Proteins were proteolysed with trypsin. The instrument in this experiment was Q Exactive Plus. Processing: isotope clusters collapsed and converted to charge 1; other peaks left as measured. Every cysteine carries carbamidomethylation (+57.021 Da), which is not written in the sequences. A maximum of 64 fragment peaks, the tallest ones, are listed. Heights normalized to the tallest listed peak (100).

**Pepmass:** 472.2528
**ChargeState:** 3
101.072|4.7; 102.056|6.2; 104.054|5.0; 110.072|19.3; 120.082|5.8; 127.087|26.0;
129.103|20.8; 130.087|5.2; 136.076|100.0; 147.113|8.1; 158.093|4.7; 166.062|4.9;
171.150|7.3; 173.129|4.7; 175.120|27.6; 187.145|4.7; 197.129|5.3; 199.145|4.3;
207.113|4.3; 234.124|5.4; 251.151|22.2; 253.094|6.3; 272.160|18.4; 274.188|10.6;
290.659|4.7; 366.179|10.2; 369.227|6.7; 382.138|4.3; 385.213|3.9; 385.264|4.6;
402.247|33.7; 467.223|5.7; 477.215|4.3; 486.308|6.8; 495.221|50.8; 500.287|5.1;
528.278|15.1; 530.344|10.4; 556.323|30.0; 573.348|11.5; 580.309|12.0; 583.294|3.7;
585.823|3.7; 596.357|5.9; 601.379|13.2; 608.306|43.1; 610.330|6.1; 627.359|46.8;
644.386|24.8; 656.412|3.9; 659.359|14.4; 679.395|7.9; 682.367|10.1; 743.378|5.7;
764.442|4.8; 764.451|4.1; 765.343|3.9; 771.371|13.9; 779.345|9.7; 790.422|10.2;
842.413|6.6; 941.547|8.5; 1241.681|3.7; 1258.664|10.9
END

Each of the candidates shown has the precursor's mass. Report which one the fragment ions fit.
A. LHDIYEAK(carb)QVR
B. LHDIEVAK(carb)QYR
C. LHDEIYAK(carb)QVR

Candidate C.

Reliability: highly likely
Ions assigned: Q immonium = 101.072, E immonium = 102.056, H immonium = 110.072, Y immonium = 136.076, y1-17 = 158.093, y1 = 175.120, b2 = 251.151, internal HD = 253.094, y2 = 274.188, b3 = 366.179, internal HDE = 382.138, y3 = 402.247, a4 = 467.223, b4-18 = 477.215, b4 = 495.221, y4-17 = 556.323, y4 = 573.348, a5 = 580.309, b5 = 608.306, y5-17 = 627.359, y5 = 644.386, a6 = 743.378, b6 = 771.371, y6-17 = 790.422, b7 = 842.413